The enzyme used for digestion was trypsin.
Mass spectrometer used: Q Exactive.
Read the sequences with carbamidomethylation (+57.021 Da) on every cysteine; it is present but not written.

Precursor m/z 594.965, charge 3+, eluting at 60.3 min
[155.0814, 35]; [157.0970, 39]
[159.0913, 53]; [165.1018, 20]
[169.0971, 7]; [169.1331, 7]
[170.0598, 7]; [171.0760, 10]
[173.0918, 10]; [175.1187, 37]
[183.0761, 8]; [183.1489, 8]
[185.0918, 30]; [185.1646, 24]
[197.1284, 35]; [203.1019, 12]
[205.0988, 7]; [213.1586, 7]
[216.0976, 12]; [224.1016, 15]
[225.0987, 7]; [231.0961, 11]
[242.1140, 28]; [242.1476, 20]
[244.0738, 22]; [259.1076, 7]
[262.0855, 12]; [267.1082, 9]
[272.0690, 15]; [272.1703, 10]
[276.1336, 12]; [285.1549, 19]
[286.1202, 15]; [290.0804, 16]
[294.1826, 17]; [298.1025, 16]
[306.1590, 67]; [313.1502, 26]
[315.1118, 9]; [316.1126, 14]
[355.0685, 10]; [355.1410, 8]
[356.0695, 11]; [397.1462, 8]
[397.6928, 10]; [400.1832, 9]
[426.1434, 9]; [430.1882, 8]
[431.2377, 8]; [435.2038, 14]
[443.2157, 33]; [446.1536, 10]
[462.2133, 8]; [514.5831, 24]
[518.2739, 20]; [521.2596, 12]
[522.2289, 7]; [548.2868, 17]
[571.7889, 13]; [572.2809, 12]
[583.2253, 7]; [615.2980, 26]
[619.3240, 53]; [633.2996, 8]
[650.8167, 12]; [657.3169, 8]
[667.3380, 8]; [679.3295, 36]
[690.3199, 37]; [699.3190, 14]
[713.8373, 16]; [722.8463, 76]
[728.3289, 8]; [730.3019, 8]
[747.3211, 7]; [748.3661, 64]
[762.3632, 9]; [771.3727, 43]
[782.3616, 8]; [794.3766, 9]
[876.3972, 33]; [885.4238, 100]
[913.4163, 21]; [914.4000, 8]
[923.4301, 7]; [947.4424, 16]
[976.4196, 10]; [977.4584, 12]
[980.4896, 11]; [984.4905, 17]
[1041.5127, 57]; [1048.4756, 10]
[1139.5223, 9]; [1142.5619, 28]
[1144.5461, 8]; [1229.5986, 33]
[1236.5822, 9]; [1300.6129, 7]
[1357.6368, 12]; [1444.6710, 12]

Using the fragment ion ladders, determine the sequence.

Precursor (3+) at m/z 594.965: neutral mass 1781.873 Da.

y series, read from the C-terminus, beginning at water plus a proton (19.018):
y1 175.1187: +156.1009 = R
y2 306.1590: +131.0403 = M
y3 435.2038: +129.0448 = E
y4 548.2868: +113.0830 = L/I
y5 619.3240: +71.0372 = A
y6 748.3661: +129.0421 = E
y7 885.4238: +137.0577 = H
y8 984.4905: +99.0667 = V
y9 1041.5127: +57.0222 = G
y10 1142.5619: +101.0492 = T
y11 1229.5986: +87.0367 = S
y? 1444.6710: +215.0724 = a gap that may be N + T, or Q + S (this step gives no order)
MH+ minus the last y ion: 338.21 = a gap, not read here

Putting the steps together: {338.21}{215.0724}STGVHEALEMR. This is not a full sequence. Any L could be I.

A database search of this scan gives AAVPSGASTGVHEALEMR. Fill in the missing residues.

Gap 338.21 -> AAVP (338.195)
Gap 215.0724 -> SGA (215.091)
The peptide's calculated mass is 1781.873 Da.

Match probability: 0.99
Annotated peaks: 157.0970 GV internal | 169.1331 VP-CO internal | 175.1187 y1 | 185.0918 PS internal | 197.1284 VP internal | 216.0976 SGA internal | 224.1016 PSG-H2O internal | 242.1140 PSG internal | 242.1476 b3 | 267.1082 HE internal | 306.1590 y2 | 313.1502 PSGA internal | 400.1832 PSGAS internal | 435.2038 y3 | 443.2157 y7 2+ | 514.5831 y15 3+ | 521.2596 y9 2+ | 548.2868 y4 | 571.7889 y10 2+ | 615.2980 y11 2+ | 619.3240 y5 | 650.8167 y12 2+ | 679.3295 y13 2+ | 713.8373 y14-H2O 2+ | 722.8463 y14 2+ | 748.3661 y6 | 762.3632 y15-H2O 2+ | 771.3727 y15 2+ | 885.4238 y7 | 984.4905 y8 | 1041.5127 y9 | 1142.5619 y10 | 1229.5986 y11 | 1357.6368 y13 | 1444.6710 y14